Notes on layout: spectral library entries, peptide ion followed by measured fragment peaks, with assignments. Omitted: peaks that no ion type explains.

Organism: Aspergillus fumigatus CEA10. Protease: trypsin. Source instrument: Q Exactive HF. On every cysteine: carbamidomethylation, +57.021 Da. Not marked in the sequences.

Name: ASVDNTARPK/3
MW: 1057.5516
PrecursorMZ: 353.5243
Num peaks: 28
129.10 64 y1-H2O
130.09 30 y1-NH3
131.08 231 a2
147.11 42 y1
159.08 150 b2
159.11 999 int(SV-CO)
169.10 167 int(SV-H2O)
187.11 208 int(SV)
215.10 88 int(VD)
226.15 35 y2-H2O
228.15 41 int(AR)
230.08 97 int(DN)
244.17 156 y2
329.19 43 int(TAR)
331.12 44 int(DNT)
400.27 68 y3
443.24 67 int(NTAR)
454.28 31 y4-NH3
471.30 269 y4
554.34 32 y5-H2O
555.33 31 y5-NH3
572.35 245 y5
668.38 31 y6-H2O
669.37 101 y6-NH3
686.39 259 y6
783.41 48 y7-H2O
784.39 163 y7-NH3
801.42 449 y7
Chance of being right: 0.99

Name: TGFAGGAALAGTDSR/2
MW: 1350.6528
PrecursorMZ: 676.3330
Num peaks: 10
120.08 999 immonium F
262.15 486 y2
306.15 292 b3
535.24 133 y5
606.29 237 y6
719.37 154 y7
790.41 269 y8
918.46 167 y10
975.49 562 b12
1046.52 236 y12
Chance of being right: 0.99